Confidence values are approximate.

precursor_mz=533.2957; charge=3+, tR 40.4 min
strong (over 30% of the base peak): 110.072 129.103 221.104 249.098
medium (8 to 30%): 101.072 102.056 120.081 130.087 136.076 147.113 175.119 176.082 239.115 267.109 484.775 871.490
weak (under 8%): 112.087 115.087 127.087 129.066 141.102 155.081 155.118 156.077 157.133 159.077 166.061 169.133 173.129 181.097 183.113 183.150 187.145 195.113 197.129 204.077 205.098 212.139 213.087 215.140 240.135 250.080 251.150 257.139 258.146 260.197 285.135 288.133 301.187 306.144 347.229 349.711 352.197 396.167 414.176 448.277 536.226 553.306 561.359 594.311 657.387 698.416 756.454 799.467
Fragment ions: 147.113 y1; 260.197 y2; 347.229 y3; 448.277 y4; 561.359 y5; 698.416 y6; 349.711 y6(2+); 799.467 y7; 267.109 b2; 414.176 b3; 129.103 y1-18; 130.087 y1-17; 657.387 y12-18(2+); 249.098 b2-18; 396.167 b3-18; 102.056 a1; 239.115 a2; 159.077 GT internal; 187.145 LT-28 internal; 197.129 LT-18 internal; 205.098 FG internal; 215.140 LT internal; 240.135 GTV-18 internal; 251.150 HL internal; 257.139 HF-28 internal; 258.146 GTV internal; 285.135 HF internal; 288.133 FGT-18 internal; 306.144 FGT internal; 352.197 THL internal; 110.072 immonium H; 120.081 immonium F
Suggested sequence: EHFGTVKTHLTSLK
Match confidence: 99%
Modified residues: none
Formula: C72H116N20O21
Matched intensity: 66%
Cleavages seen: 9 of 13
From protein: Translin (TSN, Q15631)
Position in protein: 63-76

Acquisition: In terms of species, the sample is from Homo sapiens. Sample conditions: material: peripheral blood mononuclear cells; treatment: inflammatory stimulation; extract: cytoplasmic protein fraction; method: Q Exactive, shotgun LC-MS/MS. The digestion used trypsin. Tandem mass spectra were obtained by HCD.